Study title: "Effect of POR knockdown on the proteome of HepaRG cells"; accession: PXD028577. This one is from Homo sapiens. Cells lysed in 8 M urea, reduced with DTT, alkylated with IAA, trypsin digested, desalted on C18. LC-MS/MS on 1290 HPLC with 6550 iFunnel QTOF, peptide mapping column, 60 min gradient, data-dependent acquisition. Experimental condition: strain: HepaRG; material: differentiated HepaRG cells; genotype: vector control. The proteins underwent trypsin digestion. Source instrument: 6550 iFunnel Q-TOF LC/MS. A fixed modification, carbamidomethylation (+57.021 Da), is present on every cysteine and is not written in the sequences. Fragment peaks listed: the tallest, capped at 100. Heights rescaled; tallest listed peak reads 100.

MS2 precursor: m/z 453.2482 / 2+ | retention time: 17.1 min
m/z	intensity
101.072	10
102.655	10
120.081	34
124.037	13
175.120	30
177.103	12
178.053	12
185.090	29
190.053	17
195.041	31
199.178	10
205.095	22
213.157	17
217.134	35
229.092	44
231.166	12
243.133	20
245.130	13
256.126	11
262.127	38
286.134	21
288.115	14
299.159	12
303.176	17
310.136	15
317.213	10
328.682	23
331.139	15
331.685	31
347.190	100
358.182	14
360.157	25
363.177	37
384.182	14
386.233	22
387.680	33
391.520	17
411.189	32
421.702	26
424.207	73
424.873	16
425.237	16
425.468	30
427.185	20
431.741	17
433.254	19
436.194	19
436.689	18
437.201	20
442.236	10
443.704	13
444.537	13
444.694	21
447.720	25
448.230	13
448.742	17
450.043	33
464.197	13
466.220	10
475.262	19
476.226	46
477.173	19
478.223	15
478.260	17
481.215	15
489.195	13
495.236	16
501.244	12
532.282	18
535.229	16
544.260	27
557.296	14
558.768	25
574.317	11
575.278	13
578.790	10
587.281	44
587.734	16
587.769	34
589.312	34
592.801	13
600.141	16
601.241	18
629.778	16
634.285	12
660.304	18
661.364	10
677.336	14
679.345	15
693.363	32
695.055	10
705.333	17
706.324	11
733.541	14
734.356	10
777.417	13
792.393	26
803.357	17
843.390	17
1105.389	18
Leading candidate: LMDIK[+43.0058]SR (40%)
Measured neutral mass: 904.482 Da
Fragment annotation:
- 175.12: y1
- 217.13: a2
- 245.13: b2
- 360.16: b3
- 433.25: y3
- 661.36: y5
- 792.39: y6